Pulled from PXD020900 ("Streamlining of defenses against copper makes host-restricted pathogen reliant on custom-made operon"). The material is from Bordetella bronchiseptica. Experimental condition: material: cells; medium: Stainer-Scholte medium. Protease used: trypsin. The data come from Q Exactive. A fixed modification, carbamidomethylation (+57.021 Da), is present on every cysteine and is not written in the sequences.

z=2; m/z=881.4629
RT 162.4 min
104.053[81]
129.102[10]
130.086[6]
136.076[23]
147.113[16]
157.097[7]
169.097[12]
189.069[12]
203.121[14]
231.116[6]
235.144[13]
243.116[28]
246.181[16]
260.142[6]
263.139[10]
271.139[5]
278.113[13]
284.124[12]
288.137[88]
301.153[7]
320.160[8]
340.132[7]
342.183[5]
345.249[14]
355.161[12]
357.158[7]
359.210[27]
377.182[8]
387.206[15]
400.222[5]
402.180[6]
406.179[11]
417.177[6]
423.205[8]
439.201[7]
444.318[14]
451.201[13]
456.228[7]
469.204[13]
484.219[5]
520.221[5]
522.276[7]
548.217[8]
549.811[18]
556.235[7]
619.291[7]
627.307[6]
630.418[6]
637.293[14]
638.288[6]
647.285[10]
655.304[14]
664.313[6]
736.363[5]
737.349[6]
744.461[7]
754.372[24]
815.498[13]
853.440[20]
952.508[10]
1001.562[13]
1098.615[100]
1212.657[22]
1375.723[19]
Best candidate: VGMVYNPGEANSVVVVK (0.99)
Molecular formula: C78H128N20O24S
Precursor mass error: -1.1 ppm
Intensity explained: 73%
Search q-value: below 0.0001
Species: Bordetella bronchiseptica
Neutral mass: 1760.911 Da
Order taken from the database: V1-G2, G8-E9, S12-V13
Peak annotations: 147.113 y1 | 246.181 y2 | 345.249 y3 | 444.318 y4 | 630.418 y6 | 744.461 y7 | 815.498 y8 | 1001.562 y10 | 1098.615 y11 | 549.811 y11 2+ | 1212.657 y12 | 1375.723 y13 | 157.097 b2 | 288.137 b3 | 387.206 b4 | 664.313 b6 | 130.086 y1-NH3 | 647.285 b6-NH3 | 129.102 a2 | 260.142 a3 | 359.210 a4 | 189.069 int. GM | 203.121 int. MV-CO | 231.116 int. MV | 235.144 int. VY-CO | 263.139 int. VY | 278.113 int. YN | 284.124 int. PGE | 301.153 int. NSV | 355.161 int. PGEA | 377.182 int. VYN | 400.222 int. NSVV | 451.201 int. GMVY | 469.204 int. PGEAN | 556.235 int. PGEANS | 104.053 Imm-M | 136.076 Imm-Y